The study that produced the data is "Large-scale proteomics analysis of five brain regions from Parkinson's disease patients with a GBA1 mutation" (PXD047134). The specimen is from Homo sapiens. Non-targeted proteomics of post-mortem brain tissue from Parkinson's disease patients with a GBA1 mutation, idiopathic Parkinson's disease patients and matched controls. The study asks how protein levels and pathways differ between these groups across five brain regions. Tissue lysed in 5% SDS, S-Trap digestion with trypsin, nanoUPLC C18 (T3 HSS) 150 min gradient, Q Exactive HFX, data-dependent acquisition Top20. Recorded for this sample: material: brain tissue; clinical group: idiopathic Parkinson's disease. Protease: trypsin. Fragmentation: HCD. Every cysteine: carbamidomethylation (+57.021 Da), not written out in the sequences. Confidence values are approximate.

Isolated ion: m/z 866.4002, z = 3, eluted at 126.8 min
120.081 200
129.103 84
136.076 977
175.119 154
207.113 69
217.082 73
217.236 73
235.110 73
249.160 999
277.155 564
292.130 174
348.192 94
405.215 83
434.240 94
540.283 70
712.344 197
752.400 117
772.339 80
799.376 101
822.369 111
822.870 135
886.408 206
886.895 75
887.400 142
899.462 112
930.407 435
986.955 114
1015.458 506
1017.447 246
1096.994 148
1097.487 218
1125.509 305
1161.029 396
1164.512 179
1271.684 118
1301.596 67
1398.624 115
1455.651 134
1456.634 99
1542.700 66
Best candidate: LYAGYGLSETSGPHFMSSPYNYR 0.99
Modifications: none; Molecular formula: C118H165N29O36S; Calculated monoisotopic mass: 2596.1693 Da; Mass error: +3.7 ppm; Explained intensity: 89%; Bonds covered: 17 of 22; Stretches of unproven order: L1-Y2, P13-H14, P19-Y22
Peak identities: {"Imm-F": 120.081, "Imm-Y": 136.076, "y1": 175.119, "int(YA-CO)": 207.113, "int(SE)": 217.082, "int(YA)": 235.110, "a2": 249.160, "b2": 277.155, "int(YAG)": 292.130, "b3": 348.192, "b4": 405.215, "y5": 712.344, "y6": 799.376, "y14^2": 822.369, "y14^2 13C": 822.870, "y7": 886.408, "y15^2": 886.895, "y15^2 13C": 887.400, "y16^2": 930.407, "y17^2": 986.955, "y18^2": 1015.458, "y8": 1017.447, "y19^2": 1096.994, "y19^2 13C": 1097.487, "y20^2": 1125.509, "y21^2": 1161.029, "y9": 1164.512, "y11": 1398.624, "y12": 1455.651, "y13": 1542.700}